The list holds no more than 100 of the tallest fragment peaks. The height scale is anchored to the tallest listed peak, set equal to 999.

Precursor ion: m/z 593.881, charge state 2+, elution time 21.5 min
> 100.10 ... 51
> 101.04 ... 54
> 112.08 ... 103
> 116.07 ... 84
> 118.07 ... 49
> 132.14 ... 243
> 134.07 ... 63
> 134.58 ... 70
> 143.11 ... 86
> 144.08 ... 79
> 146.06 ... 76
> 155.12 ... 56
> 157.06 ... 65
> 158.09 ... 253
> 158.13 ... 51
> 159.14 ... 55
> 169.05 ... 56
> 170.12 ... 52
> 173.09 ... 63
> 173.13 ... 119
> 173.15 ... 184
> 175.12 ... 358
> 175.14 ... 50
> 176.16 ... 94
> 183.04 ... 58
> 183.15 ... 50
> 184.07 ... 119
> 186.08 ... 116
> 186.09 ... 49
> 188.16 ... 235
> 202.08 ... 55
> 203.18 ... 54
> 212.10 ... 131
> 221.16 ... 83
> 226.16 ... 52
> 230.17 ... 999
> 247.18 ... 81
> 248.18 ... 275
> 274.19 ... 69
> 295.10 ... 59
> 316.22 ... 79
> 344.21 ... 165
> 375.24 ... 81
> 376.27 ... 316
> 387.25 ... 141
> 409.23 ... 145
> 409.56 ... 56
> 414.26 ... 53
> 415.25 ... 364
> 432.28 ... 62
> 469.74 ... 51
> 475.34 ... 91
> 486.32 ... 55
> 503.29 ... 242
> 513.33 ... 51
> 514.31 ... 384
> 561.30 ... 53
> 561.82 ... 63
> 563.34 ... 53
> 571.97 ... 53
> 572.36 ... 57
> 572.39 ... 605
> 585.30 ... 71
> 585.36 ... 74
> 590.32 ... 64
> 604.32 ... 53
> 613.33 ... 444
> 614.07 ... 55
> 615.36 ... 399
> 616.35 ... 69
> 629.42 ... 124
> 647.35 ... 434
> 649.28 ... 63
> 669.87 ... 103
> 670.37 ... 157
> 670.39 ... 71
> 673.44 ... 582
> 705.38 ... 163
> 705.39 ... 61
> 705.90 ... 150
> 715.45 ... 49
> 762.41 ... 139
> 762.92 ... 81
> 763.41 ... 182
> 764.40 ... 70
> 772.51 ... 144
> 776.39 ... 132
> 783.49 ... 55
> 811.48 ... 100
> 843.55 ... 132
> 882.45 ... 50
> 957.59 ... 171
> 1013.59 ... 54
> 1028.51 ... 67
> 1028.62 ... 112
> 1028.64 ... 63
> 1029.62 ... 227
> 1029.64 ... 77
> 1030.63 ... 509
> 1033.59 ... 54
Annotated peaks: 376.27 y1 | 475.34 y2 | 572.39 y3 | 673.44 y4 | 772.51 y5 | 843.55 y6 | 344.21 b1 | 415.25 b2 | 514.31 b3 | 615.36 b4 | 811.48 b6 | 316.22 a1 | 387.25 a2 | 486.32 a3 | 585.36 parent-17(2+) | 230.17 whole tag
Shortlist:
1. [+229.1629]-NAVTPVK[+229.1629] - 99%
Molecular formula: C48[13C]8H97N11[15N]2O14
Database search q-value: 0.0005
From protein: Peptidase C1A papain C-terminal domain-containing protein (HaLaN_24871, A0A699ZVI8)
Position in protein: 145-151
Measured neutral mass: 1185.747 Da
Order not shown by the fragments: none

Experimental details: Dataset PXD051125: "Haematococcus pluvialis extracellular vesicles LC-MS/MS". Experimental condition: organism: Haematococcus pluvialis; material: extracellular vesicles from culture medium; treatment: high light (350 µmol/m2/s) and sodium acetate (45 mM) stress; extract: exosome protein extraction kit, tryptic peptides; method: TMT labelling, HPLC fractionation, LC-MS/MS. The enzyme used for digestion was trypsin.